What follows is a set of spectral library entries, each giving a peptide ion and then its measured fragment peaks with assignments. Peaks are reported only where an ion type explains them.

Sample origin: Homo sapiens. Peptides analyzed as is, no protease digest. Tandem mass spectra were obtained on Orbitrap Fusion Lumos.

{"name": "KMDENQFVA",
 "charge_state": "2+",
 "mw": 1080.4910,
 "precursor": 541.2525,
 "mzs": [101.071, 120.081, 189.124, 365.149, 447.196, 504.214, 618.258, 718.321, 729.290, 746.317, 865.389, 875.375, 876.359, 893.385, 992.453],
 "intensities": [2, 41, 11, 4, 2, 2, 15, 4, 11, 100, 3, 2, 14, 72, 6],
 "ion": ["immonium Q", "immonium F", "y(2)", "b(6)-NH3^2", "b(7)^2", "b(4)", "b(5)", "a(6)", "b(6)-NH3", "b(6)", "a(7)", "b(7)-H2O", "b(7)-NH3", "b(7)", "b(8)"]}
Confidence: 99%

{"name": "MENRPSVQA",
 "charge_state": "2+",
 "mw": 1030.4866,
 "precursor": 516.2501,
 "mzs": [101.071, 104.053, 200.103, 201.087, 218.114, 228.135, 233.096, 261.091, 358.164, 398.693, 484.241, 501.268, 531.236, 657.371, 687.326, 697.311, 715.322, 754.387, 771.413, 786.395, 796.381, 814.390, 883.430, 900.456, 925.421, 942.448],
 "intensities": [8, 8, 14, 15, 10, 2, 14, 11, 5, 5, 2, 4, 13, 2, 2, 4, 23, 12, 29, 53, 3, 100, 13, 19, 6, 28],
 "ion": ["immonium Q", "immonium M", "y(2)-H2O", "y(2)-NH3", "y(2)", "int. VQ", "a(2)", "b(2)", "b(6)^2", "b(7)-H2O^2", "y(5)-NH3", "y(5)", "b(4)", "y(6)", "a(6)", "b(6)-H2O", "b(6)", "y(7)-NH3", "y(7)", "a(7)", "b(7)-H2O", "b(7)", "y(8)-NH3", "y(8)", "b(8)-NH3", "b(8)"]}
Confidence: 99%